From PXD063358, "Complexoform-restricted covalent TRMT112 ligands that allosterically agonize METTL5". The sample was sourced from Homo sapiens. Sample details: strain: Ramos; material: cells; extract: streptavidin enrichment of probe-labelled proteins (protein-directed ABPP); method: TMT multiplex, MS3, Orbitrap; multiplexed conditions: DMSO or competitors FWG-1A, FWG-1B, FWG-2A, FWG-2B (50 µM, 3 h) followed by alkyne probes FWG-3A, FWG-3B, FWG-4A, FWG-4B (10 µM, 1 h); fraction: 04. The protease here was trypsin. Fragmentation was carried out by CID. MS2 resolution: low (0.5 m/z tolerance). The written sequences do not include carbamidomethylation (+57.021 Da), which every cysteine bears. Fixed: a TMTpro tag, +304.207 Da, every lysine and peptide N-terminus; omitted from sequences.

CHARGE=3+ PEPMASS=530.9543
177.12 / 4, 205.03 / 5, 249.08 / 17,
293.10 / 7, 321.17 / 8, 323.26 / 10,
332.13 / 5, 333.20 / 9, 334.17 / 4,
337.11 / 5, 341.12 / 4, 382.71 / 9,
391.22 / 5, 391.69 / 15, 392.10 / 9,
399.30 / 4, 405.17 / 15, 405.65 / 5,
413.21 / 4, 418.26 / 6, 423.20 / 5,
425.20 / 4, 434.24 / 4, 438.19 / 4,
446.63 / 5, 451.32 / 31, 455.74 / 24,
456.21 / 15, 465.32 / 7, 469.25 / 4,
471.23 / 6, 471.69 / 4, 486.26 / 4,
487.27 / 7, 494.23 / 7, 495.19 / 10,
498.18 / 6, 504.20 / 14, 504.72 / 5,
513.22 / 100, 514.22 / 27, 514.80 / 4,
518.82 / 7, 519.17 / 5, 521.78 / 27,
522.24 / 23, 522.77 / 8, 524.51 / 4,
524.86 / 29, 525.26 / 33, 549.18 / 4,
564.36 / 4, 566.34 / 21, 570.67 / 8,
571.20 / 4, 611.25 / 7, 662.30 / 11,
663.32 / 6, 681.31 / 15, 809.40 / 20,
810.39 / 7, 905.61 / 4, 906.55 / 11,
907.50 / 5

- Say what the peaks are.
  341.12 = y3++ | 382.71 = y4-H2O++ | 391.69 = y4++ | 405.17 = b4++ | 434.24 = y1-NH3+ | 451.32 = y1+ | 455.74 = b5++ | 465.32 = y5++ | 504.20 = b6-H2O++ | 513.22 = b6++ | 521.78 = y6++ | 525.26 = p-H2O+++ | 549.18 = b2+ | 566.34 = y2+ | 662.30 = b3+ | 681.31 = y3+ | 809.40 = b4+ | 810.39 = b4+ isotope

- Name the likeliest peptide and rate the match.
  DELFTDDK, near certain, 99%

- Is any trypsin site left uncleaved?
  The peptide contains none.

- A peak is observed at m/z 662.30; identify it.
  What appears at m/z 662.30 is b3+, namely the first 3 residues (DEL), charge 1+.

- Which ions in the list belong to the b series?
  b2, b3, b4, b5 and b6.

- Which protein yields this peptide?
  Carnitine O-palmitoyltransferase 2, mitochondrial (CPT2, P23786), residues 232 to 239.